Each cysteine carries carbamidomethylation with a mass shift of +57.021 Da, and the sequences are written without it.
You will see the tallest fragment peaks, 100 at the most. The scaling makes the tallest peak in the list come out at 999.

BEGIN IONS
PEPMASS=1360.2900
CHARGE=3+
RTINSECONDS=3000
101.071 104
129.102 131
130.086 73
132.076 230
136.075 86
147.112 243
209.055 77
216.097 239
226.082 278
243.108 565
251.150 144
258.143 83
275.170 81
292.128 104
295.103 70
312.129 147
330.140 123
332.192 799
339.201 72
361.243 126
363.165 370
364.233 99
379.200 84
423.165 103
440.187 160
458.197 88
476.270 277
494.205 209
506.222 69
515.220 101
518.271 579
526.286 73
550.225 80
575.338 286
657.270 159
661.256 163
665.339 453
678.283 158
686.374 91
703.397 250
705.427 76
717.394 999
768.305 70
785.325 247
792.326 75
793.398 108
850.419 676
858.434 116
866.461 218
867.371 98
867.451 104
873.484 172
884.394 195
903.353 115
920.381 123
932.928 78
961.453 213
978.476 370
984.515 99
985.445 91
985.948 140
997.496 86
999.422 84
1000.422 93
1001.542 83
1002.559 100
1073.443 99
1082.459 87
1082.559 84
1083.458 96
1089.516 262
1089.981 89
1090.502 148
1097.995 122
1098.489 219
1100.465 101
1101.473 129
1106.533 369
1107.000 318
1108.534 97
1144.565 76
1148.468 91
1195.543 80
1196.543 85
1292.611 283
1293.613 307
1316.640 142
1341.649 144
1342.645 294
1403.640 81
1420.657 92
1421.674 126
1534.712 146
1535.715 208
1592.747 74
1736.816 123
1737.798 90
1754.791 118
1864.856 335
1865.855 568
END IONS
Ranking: {"(ac)-YNQNFRGRGNNRGYKNQSQGYNQWQQGQFWGQK": "strong, 90%"}
Mods: acetylation on the N-terminus
Elemental formula: C178H252N60O53
Monoisotopic mass: 4077.8868 Da
Error: -9.5 ppm
Share of listed intensity explained: 36%
Taxon: Homo sapiens
Observed mass: 4077.848 Da
Ion assignments:
mz,ion
147.112,y(1)
275.170,y(2)
332.192,y(3)
518.271,y(4)
665.339,y(5)
793.398,y(6)
850.419,y(7)
978.476,y(8)
1106.533,y(9)
1292.611,y(10)
1534.712,y(12)
1754.791,y(14)
985.445,y(16)(2+)
129.102,y(1)-H2O
130.086,y(1)-NH3
258.143,y(2)-NH3
961.453,y(8)-NH3
1089.516,y(9)-NH3
1403.640,y(11)-NH3
1090.502,b(18)-NH3(2+)
292.128,a(2)
312.129,internal-NQS-H2O
330.140,internal-NQS
458.197,internal-NQSQ
101.071,Imm-Q
136.075,Imm-Y
985.948,y(16)(2+)+i
1293.613,y(10)+i
1535.715,y(12)+i

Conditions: Sample from Homo sapiens. Sample conditions: strain: HEK293; material: cells; extract: total proteome; method: SILAC labelling; fraction: 07. Spectra were acquired by HCD fragmentation.